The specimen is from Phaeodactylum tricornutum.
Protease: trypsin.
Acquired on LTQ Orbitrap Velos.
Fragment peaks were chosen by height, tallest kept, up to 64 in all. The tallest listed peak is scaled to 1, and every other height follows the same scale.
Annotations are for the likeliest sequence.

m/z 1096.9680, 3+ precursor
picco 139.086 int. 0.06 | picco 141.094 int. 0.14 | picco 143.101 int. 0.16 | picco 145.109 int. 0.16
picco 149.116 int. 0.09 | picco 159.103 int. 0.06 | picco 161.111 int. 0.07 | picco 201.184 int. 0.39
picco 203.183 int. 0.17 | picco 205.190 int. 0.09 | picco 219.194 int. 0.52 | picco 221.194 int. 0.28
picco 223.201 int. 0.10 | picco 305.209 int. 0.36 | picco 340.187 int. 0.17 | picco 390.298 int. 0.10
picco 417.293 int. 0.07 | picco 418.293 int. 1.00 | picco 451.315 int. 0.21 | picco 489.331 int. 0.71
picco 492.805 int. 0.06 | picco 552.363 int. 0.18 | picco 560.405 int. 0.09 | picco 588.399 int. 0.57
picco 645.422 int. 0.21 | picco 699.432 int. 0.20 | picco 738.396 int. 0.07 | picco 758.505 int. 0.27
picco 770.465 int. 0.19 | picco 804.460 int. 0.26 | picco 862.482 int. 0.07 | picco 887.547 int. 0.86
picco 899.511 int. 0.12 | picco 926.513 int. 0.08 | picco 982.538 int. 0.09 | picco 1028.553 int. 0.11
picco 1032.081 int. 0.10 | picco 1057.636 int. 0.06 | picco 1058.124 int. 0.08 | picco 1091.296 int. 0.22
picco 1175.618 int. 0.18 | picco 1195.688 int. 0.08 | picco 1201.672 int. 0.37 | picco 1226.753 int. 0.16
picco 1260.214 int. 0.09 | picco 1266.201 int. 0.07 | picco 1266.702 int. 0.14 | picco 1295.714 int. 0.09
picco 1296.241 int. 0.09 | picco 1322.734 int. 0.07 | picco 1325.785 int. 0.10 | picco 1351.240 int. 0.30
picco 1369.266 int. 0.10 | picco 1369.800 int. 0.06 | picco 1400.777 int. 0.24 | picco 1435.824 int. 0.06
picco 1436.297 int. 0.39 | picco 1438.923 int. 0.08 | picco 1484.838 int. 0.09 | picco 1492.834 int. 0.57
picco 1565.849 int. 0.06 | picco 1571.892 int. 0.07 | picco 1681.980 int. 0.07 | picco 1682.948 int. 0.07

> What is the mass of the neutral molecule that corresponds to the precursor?
The m/z less the proton mass (1.00728), all multiplied by 3, is 3287.882 Da.

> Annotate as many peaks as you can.
y1 +K[+304.2054] at 451.315; y2 +T at 552.363; y3 +F at 699.432; y4 +A at 770.465; y5 +E at 899.511; y6 +E at 1028.553; y7 +F at 1175.618; y8^2 +K[+304.2054] at 804.460; y11^2 +LQD at 982.538; y12^2 +V at 1032.081; y15^2 +PLE at 1201.672; y16^2 +E at 1266.201; y17^2 +L at 1322.734; y18^2 +G at 1351.240; y19^2 +V at 1400.777; y20^2 +A at 1436.297; b1 +[+304.2054]-I at 418.293; b2 +A at 489.331; b3 +V at 588.399; b4 +G at 645.422; b5 +L at 758.505; b6 +E at 887.547; b10 at 1325.785; b13 +LQD at 1681.980; b14^2 +K[+304.2054] at 1057.636; b16^2 +FE at 1195.688; b17^2 +E at 1260.214; b18^2 +A at 1295.714; b19^2 +F at 1369.266; a1 at 390.298; a3 at 560.405; p-NH3^3 at 1091.296; int. LEP at 340.187; intact tag at 305.209; y16^2 isotope at 1266.702

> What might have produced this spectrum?
[+304.2054]-IAVGLEPLEVLQDK[+304.2054]FEEAFTK[+304.2054] (prob. 0.99)